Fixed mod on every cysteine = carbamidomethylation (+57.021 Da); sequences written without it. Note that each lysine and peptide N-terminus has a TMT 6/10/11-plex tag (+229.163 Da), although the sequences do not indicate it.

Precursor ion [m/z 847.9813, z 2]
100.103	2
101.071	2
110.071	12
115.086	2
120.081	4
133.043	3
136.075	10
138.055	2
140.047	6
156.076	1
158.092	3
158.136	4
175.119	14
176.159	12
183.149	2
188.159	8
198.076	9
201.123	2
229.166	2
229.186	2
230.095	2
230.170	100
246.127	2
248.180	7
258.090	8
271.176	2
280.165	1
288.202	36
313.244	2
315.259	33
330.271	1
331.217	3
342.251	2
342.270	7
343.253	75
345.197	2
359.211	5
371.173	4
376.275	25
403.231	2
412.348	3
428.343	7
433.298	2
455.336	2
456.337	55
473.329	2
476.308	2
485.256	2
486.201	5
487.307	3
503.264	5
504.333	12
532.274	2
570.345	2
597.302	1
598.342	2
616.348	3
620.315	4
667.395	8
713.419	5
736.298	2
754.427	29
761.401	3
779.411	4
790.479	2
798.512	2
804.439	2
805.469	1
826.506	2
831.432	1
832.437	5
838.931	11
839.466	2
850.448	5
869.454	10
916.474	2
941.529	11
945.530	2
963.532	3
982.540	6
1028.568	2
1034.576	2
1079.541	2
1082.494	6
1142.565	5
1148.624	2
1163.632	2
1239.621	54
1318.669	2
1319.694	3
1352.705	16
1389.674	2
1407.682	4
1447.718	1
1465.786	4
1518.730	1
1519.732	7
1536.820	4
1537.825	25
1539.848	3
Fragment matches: y(1) (376.275) | y(2) (504.333) | y(3) (667.395) | y(4) (754.427) | y(5) (869.454) | y(6) (982.540) | y(7) (1142.565) | y(8) (1239.621) | y(8) 2+ (620.315) | y(9) (1352.705) | b(1) (343.253) | b(2) (456.337) | b(4) (713.419) | b(5) (826.506) | b(6) (941.529) | b(7) (1028.568) | b(9) (1319.694) | y(2)-NH3 (487.307) | a(1) (315.259) | a(2) (428.343) | a(5) (798.512) | prec-NH3 2+ (839.466) | int(PC-CO) (230.095) | int(PC) (258.090) | int(LPC) (371.173) | int(PCID) (486.201) | int(PCIDSY) (736.298) | immonium Q (101.071) | immonium C(cam) (133.043) | immonium Y (136.075) | tag ion (230.170)
Proposed peptide: ILPCIDSYQK
Confidence: secure
Mods: only the fixed ones
Molecular formula: C71[13C]8H129N15[15N]2O21S
Calculated monoisotopic mass: 1693.9479 Da
Precursor mass error: +0.1 ppm
Share of listed intensity explained: 63%
Observed mass: 1693.948 Da
Specificity: one end was not made by the enzyme

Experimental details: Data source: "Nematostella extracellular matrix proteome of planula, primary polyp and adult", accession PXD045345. Derived from Nematostella vectensis. Experimental condition: material: decellularized mesoglea (extracellular matrix). Protease used: trypsin. The instrument in this experiment was Q Exactive.